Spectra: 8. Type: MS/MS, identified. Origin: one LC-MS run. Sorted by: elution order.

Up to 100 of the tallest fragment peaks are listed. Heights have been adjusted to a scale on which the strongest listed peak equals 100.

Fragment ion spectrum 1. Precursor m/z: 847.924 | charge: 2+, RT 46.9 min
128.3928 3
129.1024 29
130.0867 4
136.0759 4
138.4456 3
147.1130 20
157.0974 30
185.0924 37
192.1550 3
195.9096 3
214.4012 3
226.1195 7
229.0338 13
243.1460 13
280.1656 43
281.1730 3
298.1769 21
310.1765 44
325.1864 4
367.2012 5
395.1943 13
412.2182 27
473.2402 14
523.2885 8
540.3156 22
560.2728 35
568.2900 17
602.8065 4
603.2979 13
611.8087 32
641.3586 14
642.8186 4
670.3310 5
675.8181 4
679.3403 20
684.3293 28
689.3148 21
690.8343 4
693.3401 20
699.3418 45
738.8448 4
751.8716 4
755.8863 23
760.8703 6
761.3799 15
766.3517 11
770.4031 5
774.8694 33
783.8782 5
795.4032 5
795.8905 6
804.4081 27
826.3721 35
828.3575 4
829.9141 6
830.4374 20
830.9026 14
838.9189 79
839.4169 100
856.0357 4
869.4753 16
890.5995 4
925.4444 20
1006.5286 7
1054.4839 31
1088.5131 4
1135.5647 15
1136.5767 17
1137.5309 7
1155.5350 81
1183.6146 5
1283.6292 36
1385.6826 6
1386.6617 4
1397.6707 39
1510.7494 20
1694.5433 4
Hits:
1. SPLNKTEVHESYYK - 99%
Chemical formula: C76H115N19O25; Calculated monoisotopic mass: 1693.8312 Da; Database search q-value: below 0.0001; Measured neutral mass: 1693.833 Da
Peak annotations: 147.1130 = y1, 310.1765 = y2, 473.2402 = y3, 560.2728 = y4, 689.3148 = y5, 826.3721 = y6, 925.4444 = y7, 1054.4839 = y8, 1155.5350 = y9, 1283.6292 = y10, 1397.6707 = y11, 699.3418 = y11++, 1510.7494 = y12, 755.8863 = y12++, 804.4081 = y13++, 185.0924 = b2, 298.1769 = b3, 412.2182 = b4, 540.3156 = b5, 641.3586 = b6, 770.4031 = b7, 869.4753 = b8, 1006.5286 = b9, 1135.5647 = b10, 568.2900 = b10++, 611.8087 = b11++, 1385.6826 = b12, 693.3401 = b12++, 774.8694 = b13++, 129.1024 = y1-H2O, 130.0867 = y1-NH3, 1137.5309 = y9-H2O, 795.4032 = y13-H2O++, 795.8905 = y13-NH3++, 280.1656 = b3-H2O, 395.1943 = b4-NH3, 523.2885 = b5-NH3, 602.8065 = b11-H2O++, 603.2979 = b11-NH3++, 684.3293 = b12-H2O++, 766.3517 = b13-NH3++, 157.0974 = a2, 838.9189 = precursor-H2O++, 839.4169 = precursor-NH3++, 243.1460 = int(NK), 325.1864 = int(PLN), 136.0759 = immonium Y, 1136.5767 = b10 iso1

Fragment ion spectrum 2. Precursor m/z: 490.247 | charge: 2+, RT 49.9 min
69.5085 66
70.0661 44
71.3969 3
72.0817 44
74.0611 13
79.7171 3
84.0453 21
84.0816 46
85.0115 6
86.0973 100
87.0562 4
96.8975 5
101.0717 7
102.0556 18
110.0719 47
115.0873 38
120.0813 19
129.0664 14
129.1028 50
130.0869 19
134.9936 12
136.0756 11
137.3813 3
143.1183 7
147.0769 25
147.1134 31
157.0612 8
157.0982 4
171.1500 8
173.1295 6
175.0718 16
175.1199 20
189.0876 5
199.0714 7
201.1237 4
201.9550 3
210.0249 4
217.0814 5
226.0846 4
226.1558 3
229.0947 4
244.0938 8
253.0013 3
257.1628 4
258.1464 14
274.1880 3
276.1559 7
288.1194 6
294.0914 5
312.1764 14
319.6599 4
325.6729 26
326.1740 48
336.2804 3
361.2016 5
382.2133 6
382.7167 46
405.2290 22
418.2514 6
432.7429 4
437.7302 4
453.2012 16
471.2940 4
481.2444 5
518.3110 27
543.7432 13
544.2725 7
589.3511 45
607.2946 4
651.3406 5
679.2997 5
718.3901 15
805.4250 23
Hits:
1. SSSEAIMVR - 99%
Chemical formula: C39H70N12O15S; Calculated monoisotopic mass: 978.4804 Da; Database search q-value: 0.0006; Protein's organism: Mus musculus; Measured neutral mass: 978.479 Da
Peak annotations: 175.1199 = y1, 274.1880 = y2, 405.2290 = y3, 518.3110 = y4, 589.3511 = y5, 718.3901 = y6, 805.4250 = y7, 175.0718 = b2, 257.1628 = y2-NH3, 437.7302 = y8-H2O++, 157.0612 = b2-H2O, 244.0938 = b3-H2O, 147.0769 = a2, 481.2444 = precursor-H2O++, 288.1194 = int(SEA), 72.0817 = immonium V, 84.0453 = immonium E-H2O, 86.0973 = immonium L/I, 102.0556 = immonium E

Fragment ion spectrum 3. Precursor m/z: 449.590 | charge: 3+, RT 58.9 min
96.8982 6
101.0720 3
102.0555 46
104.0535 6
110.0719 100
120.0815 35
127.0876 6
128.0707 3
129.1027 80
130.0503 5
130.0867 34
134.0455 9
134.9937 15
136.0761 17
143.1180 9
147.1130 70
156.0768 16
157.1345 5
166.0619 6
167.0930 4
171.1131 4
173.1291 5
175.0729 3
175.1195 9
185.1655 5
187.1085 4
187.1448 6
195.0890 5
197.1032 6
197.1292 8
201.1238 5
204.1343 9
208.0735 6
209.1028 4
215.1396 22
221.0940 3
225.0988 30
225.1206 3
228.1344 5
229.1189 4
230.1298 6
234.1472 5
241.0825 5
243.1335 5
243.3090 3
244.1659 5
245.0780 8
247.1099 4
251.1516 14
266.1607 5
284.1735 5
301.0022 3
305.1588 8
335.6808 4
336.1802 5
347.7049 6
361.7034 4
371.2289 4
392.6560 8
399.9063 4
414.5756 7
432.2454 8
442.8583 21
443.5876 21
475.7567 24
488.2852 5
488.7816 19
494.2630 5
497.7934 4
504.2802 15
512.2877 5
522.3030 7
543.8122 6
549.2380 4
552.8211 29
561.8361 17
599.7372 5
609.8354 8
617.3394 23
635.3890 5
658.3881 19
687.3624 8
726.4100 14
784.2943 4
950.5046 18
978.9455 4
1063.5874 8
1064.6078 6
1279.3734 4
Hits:
1. SHVRELLDLHK - 99%
Chemical formula: C59H99N19O17; Calculated monoisotopic mass: 1345.7466 Da; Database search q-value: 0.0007; Protein's organism: Mus musculus; Measured neutral mass: 1345.748 Da
Peak annotations: 147.1130 = y1, 284.1735 = y2, 512.2877 = y4, 561.8361 = y9++, 225.0988 = b2, 305.1588 = b5++, 361.7034 = b6++, 950.5046 = b8, 475.7567 = b8++, 1063.5874 = b9, 129.1027 = y1-H2O, 130.0867 = y1-NH3, 266.1607 = y2-H2O, 197.1032 = a2, 443.5876 = precursor-H2O+++, 102.0555 = immonium E, 110.0719 = immonium H

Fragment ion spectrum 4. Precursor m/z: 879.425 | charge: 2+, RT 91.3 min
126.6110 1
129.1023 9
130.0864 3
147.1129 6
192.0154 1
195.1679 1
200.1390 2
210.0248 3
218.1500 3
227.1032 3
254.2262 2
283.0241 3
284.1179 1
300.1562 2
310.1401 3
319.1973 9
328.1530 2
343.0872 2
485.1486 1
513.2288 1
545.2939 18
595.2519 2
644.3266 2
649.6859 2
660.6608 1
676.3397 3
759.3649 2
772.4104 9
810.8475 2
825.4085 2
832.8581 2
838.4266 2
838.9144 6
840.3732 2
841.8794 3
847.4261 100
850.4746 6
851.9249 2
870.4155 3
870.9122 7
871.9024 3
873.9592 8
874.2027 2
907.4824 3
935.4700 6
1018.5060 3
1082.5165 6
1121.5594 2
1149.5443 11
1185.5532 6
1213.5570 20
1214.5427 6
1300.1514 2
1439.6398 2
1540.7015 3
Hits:
1. RTQC[+57.0215]ILYM[+15.9949]MPETAK - 99%
Chemical formula: C74H124N20O23S3; Calculated monoisotopic mass: 1756.8310 Da; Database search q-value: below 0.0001; Protein's organism: Mus musculus; Measured neutral mass: 1756.835 Da
Peak annotations: 147.1129 = y1, 218.1500 = y2, 319.1973 = y3, 545.2939 = y5, 676.3397 = y6, 772.4104 = b6, 935.4700 = b7, 1082.5165 = b8, 1213.5570 = b9, 1439.6398 = b11, 1540.7015 = b12, 129.1023 = y1-H2O, 130.0864 = y1-NH3, 200.1390 = y2-H2O, 907.4824 = a7, 1185.5532 = a9, 847.4261 = precursor-CH4SO++, 870.4155 = precursor-H2O++, 870.9122 = precursor-NH3++, 310.1401 = int(PET-H2O), 328.1530 = int(PET)

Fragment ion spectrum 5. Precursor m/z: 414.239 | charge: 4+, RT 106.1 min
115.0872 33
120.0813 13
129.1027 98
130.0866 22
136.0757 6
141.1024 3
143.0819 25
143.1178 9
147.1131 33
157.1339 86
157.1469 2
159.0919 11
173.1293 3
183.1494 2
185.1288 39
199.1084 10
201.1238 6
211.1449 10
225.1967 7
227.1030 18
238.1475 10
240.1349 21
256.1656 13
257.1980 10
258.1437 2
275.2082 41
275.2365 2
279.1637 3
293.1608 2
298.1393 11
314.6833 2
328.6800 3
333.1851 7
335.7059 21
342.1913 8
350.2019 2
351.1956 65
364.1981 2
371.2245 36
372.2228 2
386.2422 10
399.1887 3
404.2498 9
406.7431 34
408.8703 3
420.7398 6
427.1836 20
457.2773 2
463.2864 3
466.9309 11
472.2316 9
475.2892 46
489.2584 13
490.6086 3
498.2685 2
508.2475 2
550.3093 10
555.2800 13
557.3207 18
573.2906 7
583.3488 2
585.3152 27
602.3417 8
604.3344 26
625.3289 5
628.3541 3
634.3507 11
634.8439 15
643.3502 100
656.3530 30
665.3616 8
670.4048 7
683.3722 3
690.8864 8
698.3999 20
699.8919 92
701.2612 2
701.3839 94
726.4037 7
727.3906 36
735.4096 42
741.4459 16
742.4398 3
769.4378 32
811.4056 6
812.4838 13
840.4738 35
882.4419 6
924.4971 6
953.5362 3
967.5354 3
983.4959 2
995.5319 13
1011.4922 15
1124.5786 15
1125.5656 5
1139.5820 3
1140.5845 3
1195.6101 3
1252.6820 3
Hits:
1. IAALWRELPEAEKK - 99%
Chemical formula: C76H124N20O21; Calculated monoisotopic mass: 1652.9250 Da; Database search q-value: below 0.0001; Protein's organism: Mus musculus; Measured neutral mass: 1652.927 Da
Peak annotations: 147.1131 = y1, 275.2082 = y2, 404.2498 = y3, 475.2892 = y4, 238.1475 = y4++, 604.3344 = y5, 701.3839 = y6, 351.1956 = y6++, 550.3093 = y9++, 643.3502 = y10++, 699.8919 = y11++, 466.9309 = y11+++, 735.4096 = y12++, 490.6086 = y12+++, 185.1288 = b2, 256.1656 = b3, 840.4738 = b7, 420.7398 = b7++, 129.1027 = y1-H2O, 130.0866 = y1-NH3, 257.1980 = y2-H2O, 386.2422 = y3-H2O, 457.2773 = y4-H2O, 683.3722 = y6-H2O, 342.1913 = y6-H2O++, 634.3507 = y10-H2O++, 690.8864 = y11-H2O++, 726.4037 = y12-H2O++, 157.1339 = a2, 812.4838 = a7, 115.0872 = int(AA-CO), 143.0819 = int(AA), 183.1494 = int(LP-CO), 199.1084 = int(PE-CO), 211.1449 = int(LP), 227.1030 = int(PE), 240.1349 = int(EK-H2O), 258.1437 = int(EK), 298.1393 = int(PEA), 427.1836 = int(PEAE), 472.2316 = int(WRE), 555.2800 = int(PEAEK), 585.3152 = int(LWRE), 159.0919 = immonium W

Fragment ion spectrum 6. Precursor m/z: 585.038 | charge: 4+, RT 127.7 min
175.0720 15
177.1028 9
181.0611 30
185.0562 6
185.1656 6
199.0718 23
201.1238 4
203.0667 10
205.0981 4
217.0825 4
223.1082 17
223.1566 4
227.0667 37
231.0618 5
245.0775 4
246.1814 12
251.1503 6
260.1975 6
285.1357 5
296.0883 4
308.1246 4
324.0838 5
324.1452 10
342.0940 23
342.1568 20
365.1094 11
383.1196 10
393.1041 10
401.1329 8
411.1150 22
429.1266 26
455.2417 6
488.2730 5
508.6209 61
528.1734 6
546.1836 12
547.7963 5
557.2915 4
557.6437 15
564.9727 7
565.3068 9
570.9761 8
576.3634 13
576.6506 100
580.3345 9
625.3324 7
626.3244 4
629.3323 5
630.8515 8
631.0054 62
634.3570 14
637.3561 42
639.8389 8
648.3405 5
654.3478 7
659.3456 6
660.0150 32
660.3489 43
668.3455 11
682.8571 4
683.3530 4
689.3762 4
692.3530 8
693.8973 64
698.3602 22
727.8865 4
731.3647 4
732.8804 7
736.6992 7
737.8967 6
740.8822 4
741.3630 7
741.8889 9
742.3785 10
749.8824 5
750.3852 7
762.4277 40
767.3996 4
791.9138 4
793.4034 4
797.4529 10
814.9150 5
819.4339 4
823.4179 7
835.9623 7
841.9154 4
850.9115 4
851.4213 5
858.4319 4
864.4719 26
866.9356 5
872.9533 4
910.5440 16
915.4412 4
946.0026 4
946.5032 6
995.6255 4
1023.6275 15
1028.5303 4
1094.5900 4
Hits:
1. EDDSYGFHLNAIRGQPGSFVK - 99%
Chemical formula: C104H153N29O33; Calculated monoisotopic mass: 2336.1186 Da; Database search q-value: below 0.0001; Protein's organism: Mus musculus; Measured neutral mass: 2336.123 Da
Peak annotations: 246.1814 = y2, 634.3570 = y6, 819.4339 = y8, 488.2730 = y9++, 580.3345 = y11++, 637.3561 = y12++, 693.8973 = y13++, 508.6209 = y14+++, 835.9623 = y15++, 557.6437 = y15+++, 864.4719 = y16++, 576.6506 = y16+++, 946.0026 = y17++, 631.0054 = y17+++, 660.0150 = y18+++, 698.3602 = y19+++, 736.6992 = y20+++, 245.0775 = b2, 227.0667 = b2-H2O, 342.0940 = b3-H2O, 429.1266 = b4-H2O, 217.0825 = a2, 175.0720 = int(DS-CO), 177.1028 = int(GF-CO), 185.0562 = int(DS-H2O), 203.0667 = int(DS), 205.0981 = int(GF), 223.1566 = int(HL-CO), 231.0618 = int(DD), 251.1503 = int(HL), 285.1357 = int(FH), 308.1246 = int(SYG), 342.1568 = int(GFH), 455.2417 = int(GFHL), 660.3489 = y18+++ iso1, 946.5032 = y17++ iso1

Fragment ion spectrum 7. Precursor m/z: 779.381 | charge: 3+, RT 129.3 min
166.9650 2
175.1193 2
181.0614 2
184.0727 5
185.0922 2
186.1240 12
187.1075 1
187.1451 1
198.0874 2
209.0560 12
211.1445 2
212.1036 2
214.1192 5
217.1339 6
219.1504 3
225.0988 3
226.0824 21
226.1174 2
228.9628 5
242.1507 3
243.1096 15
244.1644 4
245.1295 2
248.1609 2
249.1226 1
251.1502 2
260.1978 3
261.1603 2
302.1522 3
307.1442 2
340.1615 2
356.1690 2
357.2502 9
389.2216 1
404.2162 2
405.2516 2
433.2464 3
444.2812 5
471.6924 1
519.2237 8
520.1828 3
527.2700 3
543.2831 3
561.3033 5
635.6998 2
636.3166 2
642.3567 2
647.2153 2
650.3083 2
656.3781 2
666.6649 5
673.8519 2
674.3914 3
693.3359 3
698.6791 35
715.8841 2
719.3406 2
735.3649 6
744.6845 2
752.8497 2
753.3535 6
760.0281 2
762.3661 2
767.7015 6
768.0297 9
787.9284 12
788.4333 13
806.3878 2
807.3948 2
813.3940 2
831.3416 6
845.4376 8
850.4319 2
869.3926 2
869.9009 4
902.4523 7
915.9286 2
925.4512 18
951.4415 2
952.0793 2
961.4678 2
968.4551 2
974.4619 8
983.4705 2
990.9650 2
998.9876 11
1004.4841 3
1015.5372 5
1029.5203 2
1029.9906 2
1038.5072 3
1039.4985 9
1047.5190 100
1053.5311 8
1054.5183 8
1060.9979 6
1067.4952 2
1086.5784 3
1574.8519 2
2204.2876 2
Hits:
1. NQPFC[+57.0215]DGSHFFQRTGLSPLK - 90%
Chemical formula: C104H154N30O30S; Calculated monoisotopic mass: 2335.1168 Da; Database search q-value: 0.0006; Protein's organism: Mus musculus; Measured neutral mass: 2335.121 Da
Peak annotations: 260.1978 = y2, 357.2502 = y3, 444.2812 = y4, 1574.8519 = y14, 787.9284 = y14++, 845.4376 = y15++, 925.4512 = y16++, 998.9876 = y17++, 1047.5190 = y18++, 698.6791 = y18+++, 243.1096 = b2, 340.1615 = b3, 1038.5072 = y18-H2O++, 225.0988 = b2-H2O, 226.0824 = b2-NH3, 788.4333 = y14++ iso1

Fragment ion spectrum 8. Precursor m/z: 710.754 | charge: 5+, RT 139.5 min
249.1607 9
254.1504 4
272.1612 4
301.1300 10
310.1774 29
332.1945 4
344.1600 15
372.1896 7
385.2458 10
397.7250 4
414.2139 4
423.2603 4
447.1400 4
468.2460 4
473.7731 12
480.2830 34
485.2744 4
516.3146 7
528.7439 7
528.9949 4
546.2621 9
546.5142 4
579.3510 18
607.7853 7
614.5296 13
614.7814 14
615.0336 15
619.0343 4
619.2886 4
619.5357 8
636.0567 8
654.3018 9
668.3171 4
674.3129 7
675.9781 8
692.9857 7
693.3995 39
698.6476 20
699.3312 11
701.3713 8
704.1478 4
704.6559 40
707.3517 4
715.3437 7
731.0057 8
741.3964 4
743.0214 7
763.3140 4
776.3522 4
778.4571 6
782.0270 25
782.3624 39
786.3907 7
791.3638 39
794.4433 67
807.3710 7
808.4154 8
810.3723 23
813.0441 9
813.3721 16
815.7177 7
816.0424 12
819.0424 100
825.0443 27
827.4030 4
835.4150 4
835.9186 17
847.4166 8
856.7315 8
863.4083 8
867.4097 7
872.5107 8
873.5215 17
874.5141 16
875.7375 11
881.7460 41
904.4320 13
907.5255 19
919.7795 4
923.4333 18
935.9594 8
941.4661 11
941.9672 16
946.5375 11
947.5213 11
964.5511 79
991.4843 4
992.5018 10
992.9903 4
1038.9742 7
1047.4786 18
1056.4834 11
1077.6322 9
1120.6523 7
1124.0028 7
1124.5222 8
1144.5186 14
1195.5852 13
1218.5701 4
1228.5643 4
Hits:
1. AHSNHTDIISFRGAYHGC[+57.0215]SPYTLGLTNVGIYK - 90%
Chemical formula: C158H237N45O47S; Calculated monoisotopic mass: 3548.7259 Da; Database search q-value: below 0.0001; Protein's organism: Mus musculus; Measured neutral mass: 3548.734 Da
Peak annotations: 310.1774 = y2, 423.2603 = y3, 480.2830 = y4, 579.3510 = y5, 693.3995 = y6, 794.4433 = y7, 397.7250 = y7++, 907.5255 = y8, 964.5511 = y9, 1077.6322 = y10, 763.3140 = b7, 904.4320 = b16++, 1056.4834 = b19++, 704.6559 = b19+++, 791.3638 = b21+++, 825.0443 = b22+++, 881.7460 = b24+++, 946.5375 = y9-H2O, 947.5213 = y9-NH3, 473.7731 = y9-H2O++, 827.4030 = b15-NH3++, 1047.4786 = b19-H2O++, 707.3517 = precursor-NH3^5, 254.1504 = int(TLG-H2O), 272.1612 = int(TLG), 301.1300 = int(YH), 372.1896 = int(TNVG), 385.2458 = int(TLGL)

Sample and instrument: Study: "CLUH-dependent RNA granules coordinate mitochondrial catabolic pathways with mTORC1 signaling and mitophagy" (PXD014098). The origin of the sample is Mus musculus. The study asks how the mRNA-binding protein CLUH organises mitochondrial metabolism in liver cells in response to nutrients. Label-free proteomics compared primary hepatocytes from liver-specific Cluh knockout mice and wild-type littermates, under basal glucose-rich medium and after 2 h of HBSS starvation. Proteins extracted in 4% SDS, acetone precipitated, reduced/alkylated, LysC/trypsin digested, SDB-RPS StageTip desalted; Easy nLC 1000 with 50 cm C18 column, 240 min gradient, Q Exactive Plus DDA top10 HCD; MaxQuant LFQ. Sample details: material: primary hepatocytes; genotype: liver-specific Cluh knockout. The digestion used trypsin. The spectra were recorded with HCD fragmentation.